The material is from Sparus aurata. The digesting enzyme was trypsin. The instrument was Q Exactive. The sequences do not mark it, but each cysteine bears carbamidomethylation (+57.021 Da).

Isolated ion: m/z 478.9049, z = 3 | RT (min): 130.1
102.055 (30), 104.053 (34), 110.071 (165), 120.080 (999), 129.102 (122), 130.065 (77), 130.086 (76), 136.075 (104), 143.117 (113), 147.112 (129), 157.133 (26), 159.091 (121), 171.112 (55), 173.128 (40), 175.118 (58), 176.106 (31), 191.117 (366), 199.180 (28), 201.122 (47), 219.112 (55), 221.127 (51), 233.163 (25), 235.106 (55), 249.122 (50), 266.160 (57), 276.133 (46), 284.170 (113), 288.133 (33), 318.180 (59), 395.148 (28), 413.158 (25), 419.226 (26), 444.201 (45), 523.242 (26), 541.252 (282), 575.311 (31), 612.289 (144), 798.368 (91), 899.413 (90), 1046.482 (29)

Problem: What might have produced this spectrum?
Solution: AFGLFTWAPCHK (near certain)

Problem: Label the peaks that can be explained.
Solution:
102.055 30 n/a
104.053 34 n/a
110.071 165 Imm-H
120.080 999 Imm-F
129.102 122 y(1)-H2O
130.065 77 n/a
130.086 76 y(1)-NH3
136.075 104 n/a
143.117 113 internal GL-CO
147.112 129 y(1)
157.133 26 n/a
159.091 121 Imm-W
171.112 55 internal GL
173.128 40 n/a
175.118 58 n/a
176.106 31 n/a
191.117 366 a(2)
199.180 28 n/a
201.122 47 n/a
219.112 55 b(2)
221.127 51 internal FT-CO
233.163 25 n/a
235.106 55 n/a
249.122 50 internal FT
266.160 57 y(2)-H2O
276.133 46 b(3)
284.170 113 y(2)
288.133 33 internal TW
318.180 59 internal FGL
395.148 28 internal PCH
413.158 25 n/a
419.226 26 internal GLFT
444.201 45 y(3)
523.242 26 y(4)-H2O
541.252 282 y(4)
575.311 31 n/a
612.289 144 y(5)
798.368 91 y(6)
899.413 90 y(7)
1046.482 29 y(8)

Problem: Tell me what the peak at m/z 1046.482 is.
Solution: mz=1046.482; ion=y(8); description=the last 8 residues (FTWAPCHK), charge 1+